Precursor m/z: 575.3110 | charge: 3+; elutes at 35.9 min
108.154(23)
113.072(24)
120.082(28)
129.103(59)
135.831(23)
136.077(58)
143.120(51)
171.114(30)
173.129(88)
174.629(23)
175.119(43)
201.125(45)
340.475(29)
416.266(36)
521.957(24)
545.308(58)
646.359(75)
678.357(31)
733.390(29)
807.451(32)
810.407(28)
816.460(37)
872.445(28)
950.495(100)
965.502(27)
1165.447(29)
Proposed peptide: GTYDKIMVGLTEAIGR, highly likely
PTMs: none
Elemental formula: C75H126N20O24S
Calculated mass: 1722.8975 Da
Error: +7.9 ppm
Backbone bonds with an ion: 7 of 15
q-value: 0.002
Protein match: 4Fe4S-binding SPASM domain protein (DEACI_2036, A0A8S0WGU8)
Location: 222-237
Observed mass: 1722.911 Da
Residues whose order the peaks leave open: G1-I6, M7-V8, A13-G15
Annotation: 136.077 imm Y, 175.119 y1, 416.266 y4, 545.308 y5, 646.359 y6, 678.357 b6, 816.460 y8, 965.502 b9

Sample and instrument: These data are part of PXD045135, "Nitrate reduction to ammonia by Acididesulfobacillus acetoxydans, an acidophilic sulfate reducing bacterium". Sample origin: Acididesulfobacillus acetoxydans. The digest was prepared with trypsin. The fragmentation method was HCD, and the measurements were made on Orbitrap Exploris 480.